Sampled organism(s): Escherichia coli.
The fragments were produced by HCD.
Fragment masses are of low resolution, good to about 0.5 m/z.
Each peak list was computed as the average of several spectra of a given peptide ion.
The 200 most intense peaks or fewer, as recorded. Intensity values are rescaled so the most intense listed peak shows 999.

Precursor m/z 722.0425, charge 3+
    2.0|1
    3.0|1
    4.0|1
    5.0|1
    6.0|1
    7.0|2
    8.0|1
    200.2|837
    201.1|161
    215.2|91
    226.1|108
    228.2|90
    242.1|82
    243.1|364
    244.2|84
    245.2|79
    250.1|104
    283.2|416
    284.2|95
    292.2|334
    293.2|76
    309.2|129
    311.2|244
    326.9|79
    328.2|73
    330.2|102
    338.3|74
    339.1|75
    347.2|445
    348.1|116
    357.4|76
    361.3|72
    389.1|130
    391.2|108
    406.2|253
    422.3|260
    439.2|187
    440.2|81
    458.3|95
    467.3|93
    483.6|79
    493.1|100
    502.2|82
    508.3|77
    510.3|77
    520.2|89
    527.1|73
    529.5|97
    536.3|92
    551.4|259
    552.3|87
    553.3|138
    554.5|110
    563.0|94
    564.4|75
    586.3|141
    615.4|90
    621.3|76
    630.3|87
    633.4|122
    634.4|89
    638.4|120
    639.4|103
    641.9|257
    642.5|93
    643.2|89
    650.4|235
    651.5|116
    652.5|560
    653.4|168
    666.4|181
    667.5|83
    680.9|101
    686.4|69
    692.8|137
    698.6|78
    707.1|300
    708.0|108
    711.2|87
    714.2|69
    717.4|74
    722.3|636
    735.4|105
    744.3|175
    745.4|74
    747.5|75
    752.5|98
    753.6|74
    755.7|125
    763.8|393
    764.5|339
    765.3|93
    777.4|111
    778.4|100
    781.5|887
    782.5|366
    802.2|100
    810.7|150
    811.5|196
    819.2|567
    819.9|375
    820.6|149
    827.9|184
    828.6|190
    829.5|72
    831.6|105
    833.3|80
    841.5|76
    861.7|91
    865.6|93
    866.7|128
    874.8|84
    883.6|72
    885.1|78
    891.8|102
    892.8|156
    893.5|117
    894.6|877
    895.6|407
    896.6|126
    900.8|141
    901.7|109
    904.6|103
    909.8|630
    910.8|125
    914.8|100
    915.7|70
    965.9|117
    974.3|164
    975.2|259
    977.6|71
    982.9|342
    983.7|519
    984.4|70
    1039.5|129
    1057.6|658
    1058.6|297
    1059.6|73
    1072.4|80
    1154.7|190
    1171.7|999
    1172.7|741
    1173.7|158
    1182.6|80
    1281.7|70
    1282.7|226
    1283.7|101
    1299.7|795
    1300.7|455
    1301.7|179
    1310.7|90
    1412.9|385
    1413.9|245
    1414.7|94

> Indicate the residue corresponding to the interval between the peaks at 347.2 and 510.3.
They sit 163.1 apart, and that matches tyrosine (Y) (residue mass 163.1).

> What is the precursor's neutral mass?
2163.106 Da = 3 × (m/z − 1.00728).

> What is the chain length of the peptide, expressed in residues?
Number of residues: 17.

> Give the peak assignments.
y3 +L(+6.02)KR 422.3 | y4 +E 551.4 | y5 +T 652.5 | y5++ 326.9 | y6 +E 781.5 | y7 +L 894.6 | y8 +Y 1057.6 | y8++ 529.5 | y9 +N 1171.7 | y9++ 586.3 | y10 +Q 1299.7 | y10++ 650.4 | y11 +L 1412.9 | y11++ 707.1 | y12++ +N 763.8 | y14++ +YQ 909.8 | y15++ +F 982.9 | b2 +AQ 200.2 | b3 +F 347.2 | b4 +Y 510.3 | b5 +Q 638.4 | y9-NH3 1154.7 | y10-H2O 1281.7 | b3-NH3 330.2 | b5-NH3 621.3 | b6-NH3 735.4 | y6++ or y9+++ 391.2 | y4 13C 552.3 | y5 13C 653.4 | y6 13C 782.5 | y7 13C 895.6 | y8 13C 1058.6 | y9 13C 1172.7 | y10 13C 1300.7 | y11 13C 1413.9

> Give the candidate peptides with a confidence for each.
AQFYQNLQNYLETEL(+6.02)KR
Reliability: confident

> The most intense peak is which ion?
Ion: y9. m/z: 1171.7. Corresponds to the last 9 residues (NYLETELKR), charge 1+.

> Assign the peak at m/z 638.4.
Peak m/z 638.4 -> b5: the first 5 residues (AQFYQ), charge 1+.

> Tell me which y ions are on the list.
y3, y4, y5, y6, y7, y8, y9, y10, y11, y12, y14 and y15.

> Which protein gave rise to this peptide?
Exodeoxyribonuclease III (xthA, P09030), residues 126 to 142.